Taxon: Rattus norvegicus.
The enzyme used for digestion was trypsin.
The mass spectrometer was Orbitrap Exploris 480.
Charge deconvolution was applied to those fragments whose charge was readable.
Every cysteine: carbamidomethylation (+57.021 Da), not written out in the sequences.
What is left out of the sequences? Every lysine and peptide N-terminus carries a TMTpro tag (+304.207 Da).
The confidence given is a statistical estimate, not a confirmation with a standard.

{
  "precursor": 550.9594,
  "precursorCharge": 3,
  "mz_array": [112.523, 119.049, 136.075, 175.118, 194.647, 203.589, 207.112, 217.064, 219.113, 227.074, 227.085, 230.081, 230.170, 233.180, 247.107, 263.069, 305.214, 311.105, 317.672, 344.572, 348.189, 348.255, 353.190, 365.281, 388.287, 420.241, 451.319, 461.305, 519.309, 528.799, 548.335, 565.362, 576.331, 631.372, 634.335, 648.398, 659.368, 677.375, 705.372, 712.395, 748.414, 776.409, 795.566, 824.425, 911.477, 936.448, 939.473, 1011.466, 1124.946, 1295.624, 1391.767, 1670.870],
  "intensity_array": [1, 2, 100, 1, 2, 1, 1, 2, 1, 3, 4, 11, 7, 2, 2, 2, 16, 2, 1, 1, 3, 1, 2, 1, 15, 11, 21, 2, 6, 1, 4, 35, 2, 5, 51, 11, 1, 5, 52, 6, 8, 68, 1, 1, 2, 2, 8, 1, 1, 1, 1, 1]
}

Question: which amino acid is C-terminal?
Lysine, i.e. K.

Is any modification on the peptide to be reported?
Affirmative: oxidation on M7.

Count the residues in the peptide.
9 residues long.

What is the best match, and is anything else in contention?
DVDAAYM[+15.9949]NK, 0.99

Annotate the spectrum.
136.075 → immonium Y
305.214 → tag ion
311.105 → internal YM[+15.9949]
348.189 → y3-NH3^2
420.241 → b1
451.319 → y1
519.309 → b2
548.335 → y2-NH3
565.362 → y2
634.335 → b3
648.398 → y3-CH4SO
677.375 → a4
705.372 → b4
712.395 → y3
748.414 → a5
776.409 → b5
911.477 → a6
939.473 → b6